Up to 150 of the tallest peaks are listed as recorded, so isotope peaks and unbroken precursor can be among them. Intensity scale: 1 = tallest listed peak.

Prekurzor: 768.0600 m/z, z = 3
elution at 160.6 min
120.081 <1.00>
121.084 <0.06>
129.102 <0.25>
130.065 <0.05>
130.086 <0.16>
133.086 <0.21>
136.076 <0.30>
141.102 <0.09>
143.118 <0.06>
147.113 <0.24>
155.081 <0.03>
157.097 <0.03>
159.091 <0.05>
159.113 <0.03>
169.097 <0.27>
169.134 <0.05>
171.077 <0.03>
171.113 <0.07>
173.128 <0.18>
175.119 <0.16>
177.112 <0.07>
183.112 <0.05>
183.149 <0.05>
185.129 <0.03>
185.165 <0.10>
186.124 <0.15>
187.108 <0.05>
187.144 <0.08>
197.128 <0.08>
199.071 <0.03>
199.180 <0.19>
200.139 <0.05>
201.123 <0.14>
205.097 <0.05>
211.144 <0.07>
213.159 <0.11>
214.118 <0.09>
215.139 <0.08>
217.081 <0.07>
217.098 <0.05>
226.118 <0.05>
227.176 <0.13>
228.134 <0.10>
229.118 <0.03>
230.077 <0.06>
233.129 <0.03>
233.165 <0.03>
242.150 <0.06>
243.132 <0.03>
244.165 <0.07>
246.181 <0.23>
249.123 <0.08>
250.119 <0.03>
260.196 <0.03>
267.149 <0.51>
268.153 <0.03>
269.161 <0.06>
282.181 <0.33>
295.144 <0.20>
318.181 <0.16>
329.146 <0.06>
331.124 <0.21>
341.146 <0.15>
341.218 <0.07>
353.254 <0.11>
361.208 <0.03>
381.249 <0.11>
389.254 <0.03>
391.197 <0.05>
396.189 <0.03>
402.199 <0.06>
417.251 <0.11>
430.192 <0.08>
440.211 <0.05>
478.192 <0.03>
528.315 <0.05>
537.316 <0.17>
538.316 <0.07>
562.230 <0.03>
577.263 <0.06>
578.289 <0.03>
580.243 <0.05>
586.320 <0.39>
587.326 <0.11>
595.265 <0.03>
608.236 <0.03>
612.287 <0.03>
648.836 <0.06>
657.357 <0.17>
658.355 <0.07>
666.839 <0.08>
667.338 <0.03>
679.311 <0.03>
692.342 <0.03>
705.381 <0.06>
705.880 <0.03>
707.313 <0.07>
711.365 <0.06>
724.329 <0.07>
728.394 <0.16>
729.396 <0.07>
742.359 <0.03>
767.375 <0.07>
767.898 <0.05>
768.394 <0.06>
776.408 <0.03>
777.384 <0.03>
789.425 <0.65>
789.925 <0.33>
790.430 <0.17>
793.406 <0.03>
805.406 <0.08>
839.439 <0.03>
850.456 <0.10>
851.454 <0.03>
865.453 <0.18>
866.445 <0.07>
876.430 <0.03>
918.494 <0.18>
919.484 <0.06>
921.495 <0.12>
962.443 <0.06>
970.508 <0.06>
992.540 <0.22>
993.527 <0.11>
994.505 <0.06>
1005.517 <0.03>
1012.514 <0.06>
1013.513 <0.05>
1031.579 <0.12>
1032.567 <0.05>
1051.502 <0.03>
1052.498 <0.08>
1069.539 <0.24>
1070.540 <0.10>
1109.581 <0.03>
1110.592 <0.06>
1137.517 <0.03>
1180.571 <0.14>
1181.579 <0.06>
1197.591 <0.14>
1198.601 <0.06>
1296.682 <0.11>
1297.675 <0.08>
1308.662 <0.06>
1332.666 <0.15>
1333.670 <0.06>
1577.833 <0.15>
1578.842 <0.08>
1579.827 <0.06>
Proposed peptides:
1. FFTDNVPALVQGFHAAPQDVK picked at isotope +1 (0.90)
Intensity explained: 59%
Protein: MMS19 nucleotide excision repair protein homolog (MMS19, Q96T76)
Protein's organism: Homo sapiens
Precursor neutral mass: 2301.158 Da (M+1 peak)
Order not fixed by the main ion series: D4-V6, P7-A8, P17-Q18
Assigned peaks:
m/z 120.081: immonium F
m/z 789.425: y15 2+
m/z 267.149: a2
m/z 586.320: y5
m/z 789.925: y15 2+ 13C
m/z 282.181: internal PAL
m/z 169.097: internal PA
m/z 129.102: y1-H2O
m/z 147.113: y1
m/z 1069.539: y10
m/z 246.181: y2
m/z 331.124: internal TDN
m/z 295.144: b2
m/z 865.453: y8
m/z 657.357: y6
m/z 790.430: y15 2+ 13C2
m/z 130.086: y1-NH3
m/z 728.394: y7
m/z 341.146: internal PQD
m/z 186.124: internal NV-CO
m/z 1577.833: y15
m/z 1197.591: y11
m/z 1180.571: y11-NH3
m/z 381.249: internal VPAL
m/z 213.159: internal LV
m/z 587.326: y5 13C
m/z 1070.540: y10 13C
m/z 185.165: internal LV-CO
m/z 228.134: internal VQ
m/z 141.102: internal PA-CO
m/z 214.118: internal NV
m/z 430.192: internal TDNV
m/z 1578.842: y15 13C
m/z 197.128: internal VP
m/z 249.123: internal FT
m/z 658.355: y6 13C
m/z 724.329: b6
m/z 729.396: y7 13C
m/z 341.218: internal LVQ
m/z 217.081: internal TD
m/z 1012.514: y9
m/z 1181.579: y11-NH3 13C
m/z 230.077: internal DN
m/z 121.084: immonium F 13C
m/z 1198.601: y11 13C
m/z 994.505: y9-H2O
m/z 648.836: y12 2+
m/z 711.365: y7-NH3
m/z 329.146: internal DNV
m/z 705.381: y13 2+
m/z 1013.513: y9 13C
m/z 440.211: internal PQDV
m/z 205.097: internal GF
m/z 226.118: internal PQ
m/z 200.139: internal VQ-CO
m/z 169.134: internal VP-CO
m/z 185.129: internal AL
m/z 478.192: internal FTDN
m/z 199.071: internal TD-H2O
m/z 705.880: y13 2+ 13C
m/z 361.208: y3
m/z 608.236: b5-NH3
m/z 396.189: b3
m/z 268.153: a2 13C

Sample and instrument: The sample comes from Homo sapiens. Conditions of this sample: run type: fraction series; strain: HEK293; material: cells; dose: 250 µg peptide; fraction: 04. The digestion used trypsin. Which fragmentation method? HCD.